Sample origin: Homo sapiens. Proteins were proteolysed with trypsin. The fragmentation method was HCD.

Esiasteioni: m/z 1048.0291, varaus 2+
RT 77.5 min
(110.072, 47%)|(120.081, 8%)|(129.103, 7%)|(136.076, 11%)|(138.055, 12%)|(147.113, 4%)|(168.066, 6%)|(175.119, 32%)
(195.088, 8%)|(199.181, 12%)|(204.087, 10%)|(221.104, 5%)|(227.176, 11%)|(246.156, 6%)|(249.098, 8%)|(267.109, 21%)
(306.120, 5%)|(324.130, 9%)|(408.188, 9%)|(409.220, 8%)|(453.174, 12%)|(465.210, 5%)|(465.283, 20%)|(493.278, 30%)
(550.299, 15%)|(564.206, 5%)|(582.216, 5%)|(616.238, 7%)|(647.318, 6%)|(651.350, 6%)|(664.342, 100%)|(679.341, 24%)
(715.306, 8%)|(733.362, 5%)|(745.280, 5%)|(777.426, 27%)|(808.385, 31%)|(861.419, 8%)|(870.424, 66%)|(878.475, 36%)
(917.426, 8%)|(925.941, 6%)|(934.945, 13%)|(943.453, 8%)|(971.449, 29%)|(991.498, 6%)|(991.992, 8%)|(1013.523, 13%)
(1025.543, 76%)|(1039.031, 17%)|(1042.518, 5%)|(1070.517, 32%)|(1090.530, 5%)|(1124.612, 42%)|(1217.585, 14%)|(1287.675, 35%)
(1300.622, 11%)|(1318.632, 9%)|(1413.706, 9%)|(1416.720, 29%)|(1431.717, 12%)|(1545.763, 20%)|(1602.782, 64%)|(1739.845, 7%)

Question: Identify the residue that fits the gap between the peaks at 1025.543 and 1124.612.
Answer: It works out to 99.069, which fits valine (V) (residue mass 99.068).

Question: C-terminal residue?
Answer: Residue: arginine (R).

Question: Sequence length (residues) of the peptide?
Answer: 18 residues.

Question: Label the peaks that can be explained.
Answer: 175.119 y1; 246.156 y2; 409.220 y3; 664.342 y6; 777.426 y7; 878.475 y8; 1025.543 y9; 1124.612 y10; 1287.675 y11; 1416.720 y12; 1545.763 y13; 1602.782 y14; 1739.845 y15; 870.424 y15 2+; 934.945 y16 2+; 227.176 b2; 493.278 b4; 550.299 b5; 679.341 b6; 808.385 b7; 971.449 b8; 1070.517 b9; 1217.585 b10; 1318.632 b11; 1431.717 b12; 647.318 y6-NH3; 861.419 y15-H2O 2+; 925.941 y16-H2O 2+; 1300.622 b11-H2O; 1413.706 b12-H2O; 199.181 a2; 465.283 a4; 651.350 a6; 943.453 a8; 1042.518 a9; 1039.031 precursor-H2O 2+; 195.088 internal HG; 249.098 internal EH-H2O; 267.109 internal EH; 306.120 internal EHG-H2O; 324.130 internal EHG; 453.174 internal EHGE; 110.072 imm. H; 120.081 imm. F; 136.076 imm. Y

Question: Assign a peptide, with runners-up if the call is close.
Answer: LLEHGEEYVFTLPSAYAR - secure